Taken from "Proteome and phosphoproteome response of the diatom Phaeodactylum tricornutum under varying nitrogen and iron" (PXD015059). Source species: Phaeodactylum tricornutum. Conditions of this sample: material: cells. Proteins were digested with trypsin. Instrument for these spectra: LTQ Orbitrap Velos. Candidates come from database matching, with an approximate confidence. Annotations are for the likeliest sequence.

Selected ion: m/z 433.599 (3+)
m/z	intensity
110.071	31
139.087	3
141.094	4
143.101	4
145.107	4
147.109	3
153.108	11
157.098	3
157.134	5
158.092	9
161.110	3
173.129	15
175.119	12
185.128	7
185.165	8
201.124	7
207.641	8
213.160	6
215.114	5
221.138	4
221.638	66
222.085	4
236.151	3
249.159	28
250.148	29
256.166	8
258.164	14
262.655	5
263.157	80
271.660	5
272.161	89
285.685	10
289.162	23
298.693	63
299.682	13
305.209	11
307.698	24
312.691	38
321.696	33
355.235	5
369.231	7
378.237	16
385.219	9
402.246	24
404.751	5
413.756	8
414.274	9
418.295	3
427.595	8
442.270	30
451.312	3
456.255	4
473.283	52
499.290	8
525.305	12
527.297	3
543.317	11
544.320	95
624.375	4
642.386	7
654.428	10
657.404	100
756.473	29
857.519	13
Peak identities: 657.404 (y(7)) | 544.320 (y(6)) | 272.161 (b(2)²⁺) | 263.157 (b(2)-H2O²⁺) | 221.638 (b(1)²⁺) | 473.283 (y(5)) | 312.691 (b(3)-H2O²⁺) | 321.696 (b(3)²⁺) | 110.071 (imm H) | 442.270 (b(1)) | 756.473 (y(8)) | 402.246 (y(4)) | 289.162 (y(3)) | 378.237 (b(4)²⁺) | 173.129 (internal TV-CO) | 857.519 (y(9)) | 175.119 (y(1)) | 525.305 (b(2)-H2O) | 543.317 (b(2)) | 158.092 (y(1)-NH3) | 414.274 (a(1)) | 385.219 (y(4)-NH3) | 185.165 (internal VL-CO) | 413.756 (b(5)²⁺) | 256.166 (internal LAA) | 427.595 (parent-H2O³⁺) | 369.231 (b(4)-H2O²⁺) | 185.128 (internal LA) | 201.124 (internal TV) | 642.386 (b(3)) | 213.160 (internal VL) | 404.751 (b(5)-H2O²⁺) | 157.134 (internal LA-CO) | 355.235 (internal VLAA) | 215.114 (y(2)-NH3) | 624.375 (b(3)-H2O) | 456.255 (y(5)-NH3) | 527.297 (y(6)-NH3)
Putative IDs:
1) (itraq8)-HTVLAALGGR (confident)
Modified residues: an iTRAQ 8-plex tag on the N-terminus
Chemical formula: C50[13C]7H99N18[15N]O15
Theoretical neutral mass: 1297.7773 Da
Bonds covered: 8 of 9
Protein match: 2-oxo-4-hydroxy-4-carboxy-5-ureidoimidazoline decarboxylase (PTTT1_LOCUS35469, A0A8J9T0Z6)
Protein positions: 138-147
Protein's organism: Phaeodactylum tricornutum
Precursor neutral mass: 1297.775 Da
Order not shown by the fragments: none